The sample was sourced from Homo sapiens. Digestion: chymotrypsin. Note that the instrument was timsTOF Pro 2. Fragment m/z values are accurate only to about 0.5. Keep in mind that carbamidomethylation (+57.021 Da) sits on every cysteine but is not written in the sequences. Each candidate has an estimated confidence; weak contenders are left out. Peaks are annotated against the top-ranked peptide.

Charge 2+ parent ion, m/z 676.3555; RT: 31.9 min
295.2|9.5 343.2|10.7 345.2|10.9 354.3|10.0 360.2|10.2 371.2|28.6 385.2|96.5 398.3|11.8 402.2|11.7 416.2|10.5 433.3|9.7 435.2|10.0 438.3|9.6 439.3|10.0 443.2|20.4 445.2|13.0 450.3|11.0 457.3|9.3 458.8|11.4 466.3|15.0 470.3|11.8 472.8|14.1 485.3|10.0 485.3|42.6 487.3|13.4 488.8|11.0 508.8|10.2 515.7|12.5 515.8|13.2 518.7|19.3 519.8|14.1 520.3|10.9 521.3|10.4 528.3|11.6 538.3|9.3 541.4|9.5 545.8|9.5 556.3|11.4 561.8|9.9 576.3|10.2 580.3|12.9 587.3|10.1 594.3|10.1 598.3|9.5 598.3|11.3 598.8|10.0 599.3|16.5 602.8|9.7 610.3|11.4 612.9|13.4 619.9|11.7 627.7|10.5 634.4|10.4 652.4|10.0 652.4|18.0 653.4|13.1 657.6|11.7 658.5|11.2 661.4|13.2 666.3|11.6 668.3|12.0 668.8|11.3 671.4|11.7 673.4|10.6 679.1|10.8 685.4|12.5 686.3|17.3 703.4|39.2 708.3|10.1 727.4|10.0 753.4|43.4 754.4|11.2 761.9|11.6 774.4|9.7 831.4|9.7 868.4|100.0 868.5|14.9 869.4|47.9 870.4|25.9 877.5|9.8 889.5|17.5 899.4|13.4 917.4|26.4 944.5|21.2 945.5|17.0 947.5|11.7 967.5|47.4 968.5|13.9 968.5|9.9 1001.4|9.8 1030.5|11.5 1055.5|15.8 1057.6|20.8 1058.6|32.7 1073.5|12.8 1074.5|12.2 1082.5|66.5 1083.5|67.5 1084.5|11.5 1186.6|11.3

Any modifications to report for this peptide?
No, nothing to report.

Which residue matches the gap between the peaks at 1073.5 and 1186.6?
Between the peaks lies a gap of 113.1, matching leucine or isoleucine (L/I), for which the residue mass is 113.1.

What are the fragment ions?
- y6, 652.4
- y7 +T, 753.4
- y8 +D, 868.4
- y9 +V, 967.5
- y10 +D, 1082.5
- b4, 385.2
- b6 +VD, 599.3
- b11, 1073.5
- b12 +L, 1186.6
- y6-H2O, 634.4
- b5-H2O, 466.3
- b11-H2O, 1055.5
- y7 isotope, 754.4
- y9 isotope, 968.5

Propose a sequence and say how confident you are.
GVIDVDTGKSTLF
Est. probability: 0.99

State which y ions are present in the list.
y6, y7, y8, y9 and y10.